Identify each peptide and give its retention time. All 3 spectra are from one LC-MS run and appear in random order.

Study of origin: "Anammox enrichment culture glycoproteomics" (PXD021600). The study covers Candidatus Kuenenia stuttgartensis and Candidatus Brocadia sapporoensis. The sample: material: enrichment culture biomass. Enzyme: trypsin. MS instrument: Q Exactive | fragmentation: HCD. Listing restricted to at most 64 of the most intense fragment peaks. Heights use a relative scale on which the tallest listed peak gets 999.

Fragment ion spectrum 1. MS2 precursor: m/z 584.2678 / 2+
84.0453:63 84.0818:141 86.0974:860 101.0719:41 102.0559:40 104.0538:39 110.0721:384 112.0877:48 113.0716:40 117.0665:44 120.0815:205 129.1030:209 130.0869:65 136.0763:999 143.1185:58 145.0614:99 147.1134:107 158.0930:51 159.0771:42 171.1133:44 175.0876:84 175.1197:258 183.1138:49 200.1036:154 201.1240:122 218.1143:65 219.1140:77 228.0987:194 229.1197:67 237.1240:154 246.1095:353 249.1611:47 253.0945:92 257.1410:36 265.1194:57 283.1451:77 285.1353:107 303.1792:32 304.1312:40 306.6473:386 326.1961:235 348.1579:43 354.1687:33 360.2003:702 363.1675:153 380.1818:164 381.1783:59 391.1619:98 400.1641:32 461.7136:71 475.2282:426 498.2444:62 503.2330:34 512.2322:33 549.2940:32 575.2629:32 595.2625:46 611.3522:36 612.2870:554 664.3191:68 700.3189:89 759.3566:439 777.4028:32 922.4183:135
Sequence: SGTYFHDGGAR
Posterior probability: 99%
Ions assigned: 110.0721 Imm-H; 112.0877 Imm-R-NH3; 117.0665 a2; 120.0815 Imm-F; 136.0763 Imm-Y; 145.0614 b2; 158.0930 y1-NH3; 159.0771 GT internal; 175.1197 y1; 218.1143 a3; 228.0987 b3-H2O; 237.1240 TY-CO internal; 246.1095 b3; 253.0945 HD internal; 257.1410 FH-CO internal; 265.1194 TY internal; 285.1353 FH internal; 303.1792 y3; 306.6473 y6++; 360.2003 y4; 380.1818 y7++; 391.1619 b4-H2O; 400.1641 FHD internal; 461.7136 y8++; 475.2282 y5; 503.2330 y9-H2O++; 575.2629 prec-H2O++; 595.2625 y6-NH3; 612.2870 y6; 759.3566 y7; 922.4183 y8
Retention time: 52.7 min

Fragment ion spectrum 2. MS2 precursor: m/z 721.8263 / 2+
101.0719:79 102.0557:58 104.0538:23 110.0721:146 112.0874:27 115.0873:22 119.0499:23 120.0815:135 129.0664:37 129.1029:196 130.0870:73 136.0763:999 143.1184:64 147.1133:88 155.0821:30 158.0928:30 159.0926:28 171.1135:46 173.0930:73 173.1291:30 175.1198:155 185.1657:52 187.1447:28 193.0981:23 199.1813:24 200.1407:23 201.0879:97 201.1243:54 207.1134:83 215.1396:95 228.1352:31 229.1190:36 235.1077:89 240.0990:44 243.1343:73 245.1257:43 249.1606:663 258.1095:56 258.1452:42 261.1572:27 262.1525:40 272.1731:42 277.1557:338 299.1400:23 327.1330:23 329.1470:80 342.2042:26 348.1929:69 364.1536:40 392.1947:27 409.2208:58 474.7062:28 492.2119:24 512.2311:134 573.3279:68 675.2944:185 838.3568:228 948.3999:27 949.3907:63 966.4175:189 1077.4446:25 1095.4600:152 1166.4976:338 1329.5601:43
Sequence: LYAEQYYCFSR
Posterior probability: 99%
Ions assigned: 101.0719 Imm-Q; 102.0557 Imm-E; 112.0874 Imm-R-NH3; 120.0815 Imm-F; 136.0763 Imm-Y; 158.0928 y1-NH3; 173.0930 AE-CO internal; 175.1198 y1; 201.0879 AE internal; 207.1134 YA-CO internal; 235.1077 YA internal; 240.0990 EQ-H2O internal; 245.1257 y2-NH3; 249.1606 a2; 258.1095 EQ internal; 262.1525 y2; 277.1557 b2; 299.1400 YY-CO internal; 327.1330 YY internal; 329.1470 y5-H2O++; 348.1929 b3; 364.1536 YAE internal; 392.1947 y3-NH3; 409.2208 y3; 474.7062 y7-H2O++; 492.2119 YAEQ internal; 512.2311 y4; 675.2944 y5; 838.3568 y6; 948.3999 y7-H2O; 949.3907 y7-NH3; 966.4175 y7; 1077.4446 y8-H2O; 1095.4600 y8; 1166.4976 y9; 1329.5601 y10
Retention time: 72.5 min

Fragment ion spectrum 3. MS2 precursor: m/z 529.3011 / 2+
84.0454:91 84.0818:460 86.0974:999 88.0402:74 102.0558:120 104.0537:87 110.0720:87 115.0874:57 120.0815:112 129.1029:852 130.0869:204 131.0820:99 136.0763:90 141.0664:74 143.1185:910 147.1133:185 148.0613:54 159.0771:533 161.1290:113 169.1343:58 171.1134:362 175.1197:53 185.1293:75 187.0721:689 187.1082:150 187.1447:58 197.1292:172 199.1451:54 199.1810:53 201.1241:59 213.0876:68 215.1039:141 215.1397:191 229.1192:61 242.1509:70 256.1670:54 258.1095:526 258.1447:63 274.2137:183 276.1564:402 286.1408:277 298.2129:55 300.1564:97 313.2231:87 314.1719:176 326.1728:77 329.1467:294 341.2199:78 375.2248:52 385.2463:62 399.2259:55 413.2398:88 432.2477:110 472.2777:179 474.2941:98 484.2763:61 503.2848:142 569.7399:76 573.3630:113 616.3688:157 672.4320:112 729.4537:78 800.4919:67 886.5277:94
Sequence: DAAAILAGVKE
Posterior probability: 99%
Ions assigned: 84.0454 Imm-E-H2O; 84.0818 Imm-K-NH3; 86.0974 Imm-L/I; 88.0402 a1; 102.0558 Imm-E; 148.0613 y1; 159.0771 a2; 187.0721 b2; 242.1509 LAG internal; 256.1670 AAI internal; 258.1095 b3; 258.1447 y2-H2O; 276.1564 y2; 298.2129 AIL internal; 329.1467 b4; 341.2199 LAGV internal; 375.2248 y3; 432.2477 y4; 503.2848 y5; 616.3688 y6; 729.4537 y7; 800.4919 y8
Retention time: 62.8 min